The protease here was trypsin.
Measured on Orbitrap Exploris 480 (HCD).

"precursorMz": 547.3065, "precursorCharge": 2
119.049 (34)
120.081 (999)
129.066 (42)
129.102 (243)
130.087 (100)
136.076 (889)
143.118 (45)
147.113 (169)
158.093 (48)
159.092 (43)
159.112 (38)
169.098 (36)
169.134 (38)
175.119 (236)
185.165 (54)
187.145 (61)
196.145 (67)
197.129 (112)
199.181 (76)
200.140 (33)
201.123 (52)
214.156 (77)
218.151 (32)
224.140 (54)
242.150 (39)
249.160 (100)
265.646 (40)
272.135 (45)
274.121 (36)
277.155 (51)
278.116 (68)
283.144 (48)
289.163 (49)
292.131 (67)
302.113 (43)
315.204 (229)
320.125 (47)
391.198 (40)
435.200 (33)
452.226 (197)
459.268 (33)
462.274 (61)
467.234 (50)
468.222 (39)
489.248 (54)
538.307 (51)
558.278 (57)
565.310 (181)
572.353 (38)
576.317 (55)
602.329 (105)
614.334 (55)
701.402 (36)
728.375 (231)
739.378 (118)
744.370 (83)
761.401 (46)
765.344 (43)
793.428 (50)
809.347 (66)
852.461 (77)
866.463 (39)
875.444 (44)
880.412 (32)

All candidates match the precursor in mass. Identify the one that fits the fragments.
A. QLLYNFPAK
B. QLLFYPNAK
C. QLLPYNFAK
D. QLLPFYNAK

The answer is A. Looking at matched b and y ions, we get 8 for A, 5 for B, 5 for C and 5 for D.

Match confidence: high
Ion assignments:
imm F: 120.081
imm Y: 136.076
y1-H2O+: 129.102
y3+: 315.204
y1+: 147.113
y6+: 739.378
y1-NH3+: 130.087
internal LY-CO: 249.160
a2+: 214.156
y7+: 852.461
internal YN: 278.116
y4+: 462.274
y5+: 576.317
b5-H2O+: 614.334
b2-H2O+: 224.140
y2-NH3+: 201.123
precursor-H2O++: 538.307
internal LY: 277.155
b6-H2O+: 761.401
internal LYN: 391.198
b2+: 242.150
internal PA: 169.098
y2-H2O+: 200.140
y2+: 218.151